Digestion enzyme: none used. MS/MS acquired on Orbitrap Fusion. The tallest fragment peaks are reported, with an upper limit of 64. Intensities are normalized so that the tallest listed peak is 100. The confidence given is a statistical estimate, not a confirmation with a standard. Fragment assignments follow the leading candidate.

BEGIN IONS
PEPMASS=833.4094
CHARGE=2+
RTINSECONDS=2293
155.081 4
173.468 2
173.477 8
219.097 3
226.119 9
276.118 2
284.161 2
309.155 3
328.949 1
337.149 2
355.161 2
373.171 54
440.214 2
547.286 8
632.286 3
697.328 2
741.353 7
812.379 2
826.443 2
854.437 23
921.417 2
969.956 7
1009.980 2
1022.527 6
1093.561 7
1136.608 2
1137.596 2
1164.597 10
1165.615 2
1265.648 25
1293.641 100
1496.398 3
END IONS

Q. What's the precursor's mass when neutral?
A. 1664.804 Da, obtained as 2 × (m/z − 1.00728).

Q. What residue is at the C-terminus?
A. Glutamate, E.

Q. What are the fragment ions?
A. 155.081 = b2, 219.097 = y2, 226.119 = b3, 276.118 = y3, 355.161 = y4-H2O, 373.171 = y4, 440.214 = internal PAAAE, 547.286 = b11++, 741.353 = b7, 812.379 = y9, 826.443 = a8, 854.437 = b8, 1022.527 = b10, 1093.561 = b11, 1136.608 = a12, 1164.597 = b12, 1265.648 = a13, 1293.641 = b13

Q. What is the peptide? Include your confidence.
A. GPARETELPAAAEPGAE
Confidence: 99%

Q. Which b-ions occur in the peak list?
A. b2, b3, b7, b8, b10, b11, b12 and b13.

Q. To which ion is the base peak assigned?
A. It is b13 at m/z 1293.641: the first 13 residues (GPARETELPAAAE), charge 1+.